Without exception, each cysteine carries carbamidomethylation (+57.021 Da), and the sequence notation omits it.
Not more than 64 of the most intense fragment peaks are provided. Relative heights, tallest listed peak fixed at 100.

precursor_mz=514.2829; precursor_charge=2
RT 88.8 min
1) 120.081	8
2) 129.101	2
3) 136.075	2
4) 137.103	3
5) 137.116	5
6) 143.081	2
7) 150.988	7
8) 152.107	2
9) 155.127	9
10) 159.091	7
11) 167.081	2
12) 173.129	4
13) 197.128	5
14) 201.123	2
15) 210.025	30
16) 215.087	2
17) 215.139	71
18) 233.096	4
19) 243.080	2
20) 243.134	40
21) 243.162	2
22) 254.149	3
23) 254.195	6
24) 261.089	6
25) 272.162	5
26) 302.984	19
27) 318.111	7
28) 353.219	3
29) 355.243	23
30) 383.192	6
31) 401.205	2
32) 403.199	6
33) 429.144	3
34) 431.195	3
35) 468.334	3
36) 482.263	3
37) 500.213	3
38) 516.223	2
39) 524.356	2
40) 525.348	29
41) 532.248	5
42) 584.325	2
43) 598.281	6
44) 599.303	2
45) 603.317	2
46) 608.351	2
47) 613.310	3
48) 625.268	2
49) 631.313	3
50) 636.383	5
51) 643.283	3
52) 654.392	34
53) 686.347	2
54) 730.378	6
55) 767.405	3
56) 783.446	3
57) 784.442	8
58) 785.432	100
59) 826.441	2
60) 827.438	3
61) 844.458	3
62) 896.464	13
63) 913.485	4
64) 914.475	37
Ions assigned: y1-H2O at 137.116, y1 at 155.127, TV-CO internal at 173.129, TV internal at 201.123, a2 at 215.139, EM-CO internal at 233.096, EM-H2O internal at 243.080, b2 at 243.134, GIT-H2O internal at 254.149, y2 at 254.195, EM internal at 261.089, GIT internal at 272.162, MEG internal at 318.111, y3 at 355.243, EGIT internal at 401.205, MEGI internal at 431.195, y5 at 525.348, y6-H2O at 636.383, y6 at 654.392, y7 at 785.432, y8-H2O at 896.464, y8 at 914.475
Interpretation: LEMEGITVK(+8) [almost certain]
Modifications: a heavy SILAC label on K9
Calculated monoisotopic mass: 1026.5511 Da
Precursor mass error: +0.2 ppm
Neutral mass: 1026.551 Da
Order not fixed by the main ion series: G5-I6

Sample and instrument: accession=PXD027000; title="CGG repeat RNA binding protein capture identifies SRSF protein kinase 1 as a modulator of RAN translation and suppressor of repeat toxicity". The sample material stems from Homo sapiens. Triplex SILAC HEK293T, PP7-tagged RNA baits captured with PCP-3xFLAG on M2 FLAG beads; on-bead DTT reduction and trypsin digestion; 50 cm PepMap C18 nano-LC, 180 min gradient; Orbitrap Fusion. Sample details: strain: HEK293T; material: cells; extract: FLAG pull-down of PP7-tagged RNA. Proteins were cut into peptides with trypsin. The instrument in this experiment was Orbitrap Fusion; ions were fragmented by HCD.